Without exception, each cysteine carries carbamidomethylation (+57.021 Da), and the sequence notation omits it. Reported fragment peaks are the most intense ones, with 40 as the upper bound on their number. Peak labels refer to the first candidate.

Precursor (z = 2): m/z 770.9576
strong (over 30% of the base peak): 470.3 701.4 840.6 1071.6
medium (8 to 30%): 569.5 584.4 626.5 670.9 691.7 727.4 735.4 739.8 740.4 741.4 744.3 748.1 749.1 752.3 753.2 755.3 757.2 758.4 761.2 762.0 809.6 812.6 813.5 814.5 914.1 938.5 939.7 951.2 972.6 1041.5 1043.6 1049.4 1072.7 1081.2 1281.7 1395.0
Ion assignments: y4 = 470.3, y5 +V = 569.5, y7 +SA = 727.4, y8 +I = 840.6, b6 = 701.4, b7 +I = 814.5, b9 +SA = 972.6, b10 +V = 1071.6, b12 +PI = 1281.7, b13 +L = 1395.0, a10 = 1043.6, b10+i = 1072.7
First choice: TRNTLDISAVPILK
Reliability: 99%
Not ruled out: -
Modified residues: none | Chemical formula: C68H121N19O21 | Theoretical neutral mass: 1539.8984 Da | Backbone bonds with an ion: 6 of 13 | Taxon: Bacillus subtilis | Precursor neutral mass: 1539.901 Da | Termini: one end was not made by the enzyme | Order not fixed by the main ion series: T1-D6, S8-A9, P11-I12

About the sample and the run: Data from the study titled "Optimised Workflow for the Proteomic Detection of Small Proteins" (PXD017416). Sample from Bacillus subtilis subsp. subtilis str. 168. The sample was digested using trypsin. Method used for fragmentation: CID. Fragments were measured at unit resolution, so match them within 0.5 m/z.